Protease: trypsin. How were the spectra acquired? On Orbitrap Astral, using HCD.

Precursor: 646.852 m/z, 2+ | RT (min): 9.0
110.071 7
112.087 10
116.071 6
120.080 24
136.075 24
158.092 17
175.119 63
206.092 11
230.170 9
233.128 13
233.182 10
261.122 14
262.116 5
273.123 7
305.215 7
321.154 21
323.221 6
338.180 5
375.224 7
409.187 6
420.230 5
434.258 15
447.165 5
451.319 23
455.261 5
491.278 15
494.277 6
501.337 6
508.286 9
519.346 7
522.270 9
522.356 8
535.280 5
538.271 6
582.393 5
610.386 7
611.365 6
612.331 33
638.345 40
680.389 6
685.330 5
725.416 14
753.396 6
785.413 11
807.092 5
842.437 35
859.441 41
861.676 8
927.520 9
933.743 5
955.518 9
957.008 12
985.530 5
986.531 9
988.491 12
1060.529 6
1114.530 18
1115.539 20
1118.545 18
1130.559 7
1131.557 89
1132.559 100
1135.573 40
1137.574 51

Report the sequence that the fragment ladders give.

Precursor m/z 646.852 at 2+ works out to 1291.689 Da neutral mass.

y ions in order from the C-terminus, measured from water plus a proton (19.018):
y1 175.119: +156.101 = R
y2 338.180: +163.061 = Y
y4 508.286: +170.106 = a gap (could be A + V, or G + L/I, in either order)
y ion 859.441: +351.155 = a gap, not read here
What remains between the final y ion and the whole peptide (MH+)? 433.26 = E with the terminal +304.21

Here is the b series, read from the N-terminus and starting from a proton (1.007):
b1 434.258: +433.251 = E with the terminal +304.21
b2 491.278: +57.020 = G
b3 638.345: +147.067 = F
b4 785.413: +147.068 = F
b5 842.437: +57.024 = G
b6 955.518: +113.081 = L/I
Delta (MH+ - H2O - last b): 319.17 = a gap (could be R + Y, in either order)

The match is (tmtpro)-EGFFGLYR (calculated mass 1291.689 Da). These steps cannot tell L from I.

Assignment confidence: 99%
Labelled peaks:
* 112.087 = imm(R-NH3)
* 120.080 = imm(F)
* 136.075 = imm(Y)
* 158.092 = y1-NH3+
* 175.119 = y1+
* 305.215 = tag ion
* 321.154 = y2-NH3+
* 338.180 = y2+
* 409.187 = internal GFFG
* 434.258 = b1+
* 491.278 = b2+
* 508.286 = y4+
* 638.345 = b3+
* 785.413 = b4+
* 842.437 = b5+
* 859.441 = y7+
* 927.520 = a6+
* 955.518 = b6+